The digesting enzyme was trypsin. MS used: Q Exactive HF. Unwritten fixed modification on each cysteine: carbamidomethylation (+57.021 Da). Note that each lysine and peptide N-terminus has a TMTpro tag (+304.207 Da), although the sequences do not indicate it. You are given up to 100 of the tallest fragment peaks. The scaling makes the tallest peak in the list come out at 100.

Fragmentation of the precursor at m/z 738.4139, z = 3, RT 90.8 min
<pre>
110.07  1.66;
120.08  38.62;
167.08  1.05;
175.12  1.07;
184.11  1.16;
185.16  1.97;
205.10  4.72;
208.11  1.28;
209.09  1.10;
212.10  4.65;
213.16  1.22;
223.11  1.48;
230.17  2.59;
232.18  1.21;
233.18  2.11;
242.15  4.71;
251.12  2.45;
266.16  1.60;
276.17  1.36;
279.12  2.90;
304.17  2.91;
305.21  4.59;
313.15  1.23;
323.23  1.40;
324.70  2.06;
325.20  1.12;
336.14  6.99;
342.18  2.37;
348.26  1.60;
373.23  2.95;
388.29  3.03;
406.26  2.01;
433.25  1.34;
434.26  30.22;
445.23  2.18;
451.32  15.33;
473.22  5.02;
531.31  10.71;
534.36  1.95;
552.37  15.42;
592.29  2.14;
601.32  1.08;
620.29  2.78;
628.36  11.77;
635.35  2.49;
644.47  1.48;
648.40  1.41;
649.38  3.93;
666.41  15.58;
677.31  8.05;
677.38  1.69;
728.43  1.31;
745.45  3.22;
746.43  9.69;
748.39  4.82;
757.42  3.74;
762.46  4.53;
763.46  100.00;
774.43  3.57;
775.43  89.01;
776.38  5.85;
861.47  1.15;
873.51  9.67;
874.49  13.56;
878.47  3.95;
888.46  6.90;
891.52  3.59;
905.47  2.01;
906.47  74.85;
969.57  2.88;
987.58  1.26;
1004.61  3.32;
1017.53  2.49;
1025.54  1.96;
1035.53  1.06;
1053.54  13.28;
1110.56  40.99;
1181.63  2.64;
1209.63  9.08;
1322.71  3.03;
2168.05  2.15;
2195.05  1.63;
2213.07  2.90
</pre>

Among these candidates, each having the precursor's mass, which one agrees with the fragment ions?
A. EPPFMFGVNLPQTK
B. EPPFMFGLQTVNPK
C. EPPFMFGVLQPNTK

C.

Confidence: 0.99
Matched peaks: 120.08 imm(F), 184.11 internal PN-CO, 185.16 internal VL-CO, 205.10 internal FG, 212.10 internal PN, 213.16 internal VL, 242.15 internal LQ, 251.12 internal FM-CO, 279.12 internal FM, 304.17 internal FGV, 305.21 whole tag, 313.15 internal PNT, 324.70 y3-H2O^2, 325.20 y3-NH3^2, 336.14 internal MFG, 342.18 internal PPF, 373.23 y4-H2O^2, 406.26 a1, 434.26 b1, 451.32 y1, 473.22 internal PPFM, 531.31 b2, 534.36 y2-H2O, 552.37 y2, 620.29 internal PPFMF, 628.36 b3, 648.40 y3-H2O, 649.38 y3-NH3, 666.41 y3, 677.31 internal PPFMFG, 745.45 y4-H2O, 746.43 y4-NH3, 757.42 b4-H2O, 763.46 y4, 775.43 b4, 873.51 y5-H2O, 874.49 y5-NH3, 878.47 a5, 888.46 b5-H2O, 891.52 y5, 906.47 b5, 987.58 y6-NH3, 1004.61 y6, 1025.54 a6, 1035.53 b6-H2O, 1053.54 b6, 1110.56 b7, 1181.63 a8, 1209.63 b8, 1322.71 b9